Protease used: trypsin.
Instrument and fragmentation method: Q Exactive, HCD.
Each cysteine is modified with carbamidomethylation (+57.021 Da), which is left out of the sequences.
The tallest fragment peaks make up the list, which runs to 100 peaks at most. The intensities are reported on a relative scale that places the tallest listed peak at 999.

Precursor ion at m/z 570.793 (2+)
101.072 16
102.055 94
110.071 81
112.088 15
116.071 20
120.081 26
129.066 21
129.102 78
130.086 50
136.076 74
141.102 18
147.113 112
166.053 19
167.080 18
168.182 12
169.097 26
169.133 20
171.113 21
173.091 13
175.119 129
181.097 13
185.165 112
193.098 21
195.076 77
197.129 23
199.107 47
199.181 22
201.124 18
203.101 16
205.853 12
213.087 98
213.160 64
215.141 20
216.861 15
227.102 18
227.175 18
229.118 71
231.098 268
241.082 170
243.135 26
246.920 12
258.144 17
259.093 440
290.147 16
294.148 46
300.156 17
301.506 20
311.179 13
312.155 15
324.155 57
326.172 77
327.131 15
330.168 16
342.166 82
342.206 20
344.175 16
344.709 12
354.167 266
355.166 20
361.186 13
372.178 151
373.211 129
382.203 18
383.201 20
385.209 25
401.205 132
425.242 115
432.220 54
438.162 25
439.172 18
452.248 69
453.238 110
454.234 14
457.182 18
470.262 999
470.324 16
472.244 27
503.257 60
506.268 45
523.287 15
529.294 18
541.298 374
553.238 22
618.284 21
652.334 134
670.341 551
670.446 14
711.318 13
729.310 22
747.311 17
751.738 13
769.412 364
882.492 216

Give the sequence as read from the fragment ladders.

With a charge of 2+, the precursor at m/z 570.793 amounts to 1139.571 Da as a neutral molecule.

y ions: C-terminus first, starting mass water plus a proton (19.018):
y1 147.113: +128.095 = K
y3 373.211: +226.098 = a gap that could be E + P
y4 470.262: +97.051 = P
y5 541.298: +71.036 = A
y6 670.341: +129.043 = E
y7 769.412: +99.071 = V
y8 882.492: +113.080 = L/I
From the final y ion to the full peptide (MH+): 258.09 = a gap consistent with E + E

For the b series, read from the N-terminus and start from a proton (1.007):
b2 259.093: +258.086 = a gap consistent with E + E
b3 372.178: +113.085 = L/I

That gives (258.086 Da)LVEAP(226.098 Da)K; these steps do not settle the rest. L is written for L/I.

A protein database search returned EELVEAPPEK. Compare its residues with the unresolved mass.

EE weighs 258.085, for the gap of 258.086.
PE weighs 226.095, for the gap of 226.098.
Total: 1139.571 Da calculated, 1139.571 Da from the precursor.

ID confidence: 99%
Peak identities: 102.055 -> a1 | 129.102 -> y1-H2O | 130.086 -> y1-NH3 | 141.102 -> AP-CO internal | 147.113 -> y1 | 169.097 -> AP internal | 185.165 -> LV-CO internal | 199.107 -> PE-CO internal | 201.124 -> VE-CO internal | 213.160 -> LV internal | 215.141 -> EL-CO internal | 227.102 -> PE internal | 229.118 -> VE internal | 231.098 -> a2 | 241.082 -> b2-H2O | 243.135 -> EL internal | 258.144 -> y2-H2O | 259.093 -> b2 | 300.156 -> VEA internal | 324.155 -> PPE internal | 354.167 -> b3-H2O | 372.178 -> b3 | 373.211 -> y3 | 385.209 -> y7++ | 452.248 -> y4-H2O | 453.238 -> b4-H2O | 470.262 -> y4 | 506.268 -> y9++ | 523.287 -> y5-H2O | 541.298 -> y5 | 652.334 -> y6-H2O | 670.341 -> y6 | 769.412 -> y7 | 882.492 -> y8